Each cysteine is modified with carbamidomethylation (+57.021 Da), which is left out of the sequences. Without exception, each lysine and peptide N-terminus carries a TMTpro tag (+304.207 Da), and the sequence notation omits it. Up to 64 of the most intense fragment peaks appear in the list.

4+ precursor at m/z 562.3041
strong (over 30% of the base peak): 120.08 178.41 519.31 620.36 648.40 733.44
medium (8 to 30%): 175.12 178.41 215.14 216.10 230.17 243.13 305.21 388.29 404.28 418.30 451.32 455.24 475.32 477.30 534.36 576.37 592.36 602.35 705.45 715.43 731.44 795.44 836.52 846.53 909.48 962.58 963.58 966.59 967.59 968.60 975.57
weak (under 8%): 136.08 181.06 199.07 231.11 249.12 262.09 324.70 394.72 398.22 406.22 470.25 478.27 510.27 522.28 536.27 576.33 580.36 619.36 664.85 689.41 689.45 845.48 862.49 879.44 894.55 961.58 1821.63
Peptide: VDTILEFSQNM(+15.99)NT(-18.01)K
Chance of being right: 0.90
Molecular formula: C86[13C]14H162N20[15N]4O31S
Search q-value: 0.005
Residues whose order the peaks leave open: F7-Q9
Assignments:
120.08: F immonium
215.14: int TI
216.10: int SQ
243.13: int LE
262.09: int NM(+15.99)
305.21: whole tag
324.70: y(3)++
398.22: y(4)++
404.28: b(1)
451.32: y(1)
455.24: y(5)++
510.27: y(6)-H2O++
519.31: b(2)
534.36: y(2)
592.36: a(3)
602.35: b(3)-H2O
620.36: b(3)
648.40: y(3)
705.45: a(4)
715.43: b(4)-H2O
731.44: y(4)-CH4SO
733.44: b(4)
795.44: y(4)
845.48: y(5)-CH4SO
846.53: b(5)
909.48: y(5)
975.57: b(6)

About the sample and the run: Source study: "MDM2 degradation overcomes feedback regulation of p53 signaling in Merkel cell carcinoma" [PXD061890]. The sample comes from Homo sapiens. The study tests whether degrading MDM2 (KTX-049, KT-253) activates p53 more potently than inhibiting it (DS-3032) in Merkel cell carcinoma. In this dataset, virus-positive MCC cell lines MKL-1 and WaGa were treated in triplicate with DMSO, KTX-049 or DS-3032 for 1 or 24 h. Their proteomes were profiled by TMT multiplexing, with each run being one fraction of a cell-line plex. Protein digestion was performed with trypsin. Tandem mass spectra were obtained on Orbitrap Fusion Lumos by means of HCD fragmentation.